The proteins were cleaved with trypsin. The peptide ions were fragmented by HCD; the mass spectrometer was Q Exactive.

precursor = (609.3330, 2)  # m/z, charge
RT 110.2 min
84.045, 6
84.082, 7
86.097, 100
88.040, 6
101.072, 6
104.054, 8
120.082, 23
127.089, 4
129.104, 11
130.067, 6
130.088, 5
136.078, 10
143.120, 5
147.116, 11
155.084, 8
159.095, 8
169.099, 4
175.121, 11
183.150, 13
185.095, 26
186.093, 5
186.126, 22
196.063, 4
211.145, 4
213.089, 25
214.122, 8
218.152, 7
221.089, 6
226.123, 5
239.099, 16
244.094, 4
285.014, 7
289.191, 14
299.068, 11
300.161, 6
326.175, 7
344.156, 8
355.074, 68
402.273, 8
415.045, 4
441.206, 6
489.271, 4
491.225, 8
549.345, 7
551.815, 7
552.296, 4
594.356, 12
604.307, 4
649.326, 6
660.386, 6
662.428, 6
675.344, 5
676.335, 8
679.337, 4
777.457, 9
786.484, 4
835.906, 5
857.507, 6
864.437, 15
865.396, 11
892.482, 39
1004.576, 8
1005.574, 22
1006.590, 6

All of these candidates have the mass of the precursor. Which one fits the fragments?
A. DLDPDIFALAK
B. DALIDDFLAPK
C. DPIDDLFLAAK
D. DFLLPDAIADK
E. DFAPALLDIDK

C; DPIDDLFLAAK. Series b and y, matched ions: 7 for A, 2 for B, 12 for C, 2 for D and 1 for E.

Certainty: almost certain, 99%
Peak assignments:
84.082 → immonium K-NH3
86.097 → immonium L/I
88.040 → a1
120.082 → immonium F
129.104 → y1-H2O
130.088 → y1-NH3
147.116 → y1
183.150 → int(PI-CO)
185.095 → a2
211.145 → int(PI)
213.089 → b2
218.152 → y2
289.191 → y3
326.175 → b3
402.273 → y4
441.206 → b4
549.345 → y5
551.815 → y10++
662.428 → y6
777.457 → y7
892.482 → y8
1005.574 → y9